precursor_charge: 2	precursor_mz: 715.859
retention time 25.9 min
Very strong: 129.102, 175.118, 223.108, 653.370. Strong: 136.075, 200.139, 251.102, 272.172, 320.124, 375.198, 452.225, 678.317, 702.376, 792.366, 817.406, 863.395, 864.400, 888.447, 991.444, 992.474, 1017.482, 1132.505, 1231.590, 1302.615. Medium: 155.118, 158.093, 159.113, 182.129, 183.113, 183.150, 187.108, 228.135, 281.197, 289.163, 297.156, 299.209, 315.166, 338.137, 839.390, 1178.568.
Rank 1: KAVDEADLVDAER - almost certain, 99%
Modified residues: none
Formula: C59H99N17O24
Calculated mass: 1429.7049 Da
Share of listed intensity explained: 40%
Bond coverage: 9 of 12
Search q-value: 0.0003
From protein: KOW domain-containing protein (PHATRDRAFT_17846, B7FQQ4)
Residues: 93-105
Taxon: Phaeodactylum tricornutum
Neutral mass: 1429.703 Da
Order taken from the database: L8-D10, A11-E12
Peak annotations: y1-NH3 = 158.09; y1 = 175.12; b2-H2O = 182.13; b2-NH3 = 183.11; b2 = 200.14; b3-H2O = 281.20; b3 = 299.21; y3 = 375.20; y6 = 702.38; y7 = 817.41; y8 = 888.45; y9 = 1017.48; y10 = 1132.51; y11 = 1231.59; y12 = 1302.62
Probably co-isolated: SYSVQANPEGGRY, 2+, precursor 714.33. Ions: b2 = 251.10; b3 = 338.14; y4 = 452.23; y6 = 678.32; y7 = 792.37; y8 = 863.40

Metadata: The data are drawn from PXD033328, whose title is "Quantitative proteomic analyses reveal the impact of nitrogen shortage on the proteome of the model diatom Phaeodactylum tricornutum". Derived from Phaeodactylum tricornutum. Sample conditions: strain: Pt1 CCMP2561; material: cells; time: 7 days. The protease here was trypsin. Fragmentation was carried out by HCD, with Q Exactive HF as the instrument.